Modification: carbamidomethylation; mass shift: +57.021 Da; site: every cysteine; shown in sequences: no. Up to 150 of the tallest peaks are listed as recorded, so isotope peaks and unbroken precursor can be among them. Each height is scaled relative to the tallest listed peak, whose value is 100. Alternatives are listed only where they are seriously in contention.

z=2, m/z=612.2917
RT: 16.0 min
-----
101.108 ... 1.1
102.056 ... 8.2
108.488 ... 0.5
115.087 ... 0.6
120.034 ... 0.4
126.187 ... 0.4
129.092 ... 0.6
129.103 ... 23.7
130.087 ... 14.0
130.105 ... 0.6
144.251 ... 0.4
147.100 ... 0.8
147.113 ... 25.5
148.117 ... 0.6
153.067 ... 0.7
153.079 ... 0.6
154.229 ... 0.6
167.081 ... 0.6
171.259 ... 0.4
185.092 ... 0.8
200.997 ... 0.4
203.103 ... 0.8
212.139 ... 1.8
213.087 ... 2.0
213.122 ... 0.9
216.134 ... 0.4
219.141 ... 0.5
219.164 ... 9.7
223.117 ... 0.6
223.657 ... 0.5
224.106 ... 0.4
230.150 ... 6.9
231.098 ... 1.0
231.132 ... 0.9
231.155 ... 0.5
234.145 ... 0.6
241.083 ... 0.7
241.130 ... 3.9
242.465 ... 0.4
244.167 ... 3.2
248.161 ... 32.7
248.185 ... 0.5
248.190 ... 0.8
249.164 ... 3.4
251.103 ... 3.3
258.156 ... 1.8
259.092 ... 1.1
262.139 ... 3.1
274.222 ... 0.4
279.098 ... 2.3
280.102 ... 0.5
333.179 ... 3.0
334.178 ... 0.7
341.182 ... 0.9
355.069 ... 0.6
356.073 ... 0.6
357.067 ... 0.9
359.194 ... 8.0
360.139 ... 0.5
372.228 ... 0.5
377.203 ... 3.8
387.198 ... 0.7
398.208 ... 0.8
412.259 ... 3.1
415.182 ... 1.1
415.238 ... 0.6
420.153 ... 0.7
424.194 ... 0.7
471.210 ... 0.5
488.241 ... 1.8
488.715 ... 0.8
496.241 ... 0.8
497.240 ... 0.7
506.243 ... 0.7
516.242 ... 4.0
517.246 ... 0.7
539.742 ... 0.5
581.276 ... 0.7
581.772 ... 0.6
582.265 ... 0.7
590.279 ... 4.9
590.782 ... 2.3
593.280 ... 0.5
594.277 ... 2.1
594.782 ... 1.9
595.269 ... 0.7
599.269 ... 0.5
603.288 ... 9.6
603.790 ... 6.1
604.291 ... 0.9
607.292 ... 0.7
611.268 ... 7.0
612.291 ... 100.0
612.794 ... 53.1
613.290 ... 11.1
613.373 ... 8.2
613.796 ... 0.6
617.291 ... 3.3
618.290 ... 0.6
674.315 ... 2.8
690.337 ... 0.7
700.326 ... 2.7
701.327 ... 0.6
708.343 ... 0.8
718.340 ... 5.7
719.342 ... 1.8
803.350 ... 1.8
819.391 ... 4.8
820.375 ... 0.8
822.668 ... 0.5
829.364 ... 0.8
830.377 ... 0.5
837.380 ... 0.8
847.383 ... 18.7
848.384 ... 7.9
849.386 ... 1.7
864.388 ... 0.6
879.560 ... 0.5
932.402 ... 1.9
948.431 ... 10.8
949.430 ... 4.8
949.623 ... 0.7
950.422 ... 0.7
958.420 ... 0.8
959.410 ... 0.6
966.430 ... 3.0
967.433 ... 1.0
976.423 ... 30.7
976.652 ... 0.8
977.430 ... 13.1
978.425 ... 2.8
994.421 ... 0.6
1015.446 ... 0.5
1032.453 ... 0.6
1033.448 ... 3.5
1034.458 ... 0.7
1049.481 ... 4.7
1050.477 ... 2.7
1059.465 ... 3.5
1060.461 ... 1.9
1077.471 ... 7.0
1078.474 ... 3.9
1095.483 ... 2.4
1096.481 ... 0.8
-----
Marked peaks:
- y1 +K, 147.113
- y2 +T, 248.161
- y3 +E, 377.203
- y4 +E, 506.243
- y5 +T, 607.292
- y6 +T, 708.343
- y7 +E, 837.380
- y8 +E, 966.430
- b2 +TR, 258.156
- b3 +E, 387.198
- b4 +E, 516.242
- b5 +T, 617.291
- b6 +T, 718.340
- b7 +E, 847.383
- b7^2, 424.194
- b8 +E, 976.423
- b8^2, 488.715
- b9 +T, 1077.471
- y1-18, 129.103
- y1-17, 130.087
- y2-18, 230.150
- y2-17, 231.132
- y3-18, 359.194
- y4-18, 488.241
- y6-18, 690.337
- b2-17, 241.130
- b6-18, 700.326
- b7-18, 829.364
- b8-18, 958.420
- b9-18, 1059.465
- a7, 819.391
- a8, 948.431
- a9, 1049.481
- parent-18^2, 603.288
- parent^2, 612.291
- TT-18 internal, 185.092
- TT internal, 203.103
- ET-18 internal, 213.087
- ET internal, 231.098
- EE-18 internal, 241.083
- EE internal, 259.092
- EET internal, 360.139
- imm K, 101.108
- imm E, 102.056
- y1-18 13C, 130.105
- y1 13C, 148.117
- y2-18 13C, 231.155
- y2 13C, 249.164
- b4 13C, 517.246
- parent-18^2 13C, 603.790
- parent-18^2 13C2, 604.291
- parent^2 13C, 612.794
- parent^2 13C2, 613.290
- parent^2 13C3, 613.796
- b5 13C, 618.290
- b6-18 13C, 701.327
- b6 13C, 719.342
- b7 13C, 848.384
- b7 13C2, 849.386
- a8 13C, 949.430
- y8 13C, 967.433
- b8 13C, 977.430
- b8 13C2, 978.425
- a9 13C, 1050.477
- b9-18 13C, 1060.461
- b9 13C, 1078.474
Peptide call: TREETTEETK
Certainty: almost certain, 99%
Formula: C48H82N14O23; Theoretical neutral mass: 1222.5677 Da; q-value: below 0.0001; Measured neutral mass: 1222.569 Da; Residues the ladder does not order: T1-R2

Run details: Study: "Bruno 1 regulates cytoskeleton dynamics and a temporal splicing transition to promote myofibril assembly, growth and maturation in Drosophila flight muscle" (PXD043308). Source species: Drosophila melanogaster. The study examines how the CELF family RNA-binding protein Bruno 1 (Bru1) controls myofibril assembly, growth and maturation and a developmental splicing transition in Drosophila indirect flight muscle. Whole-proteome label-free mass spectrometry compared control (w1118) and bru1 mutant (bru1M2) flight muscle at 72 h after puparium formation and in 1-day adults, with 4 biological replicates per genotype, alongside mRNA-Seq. Conditions of this sample: material: flight muscle. enzyme=trypsin. Acquisition: HCD on Q Exactive HF.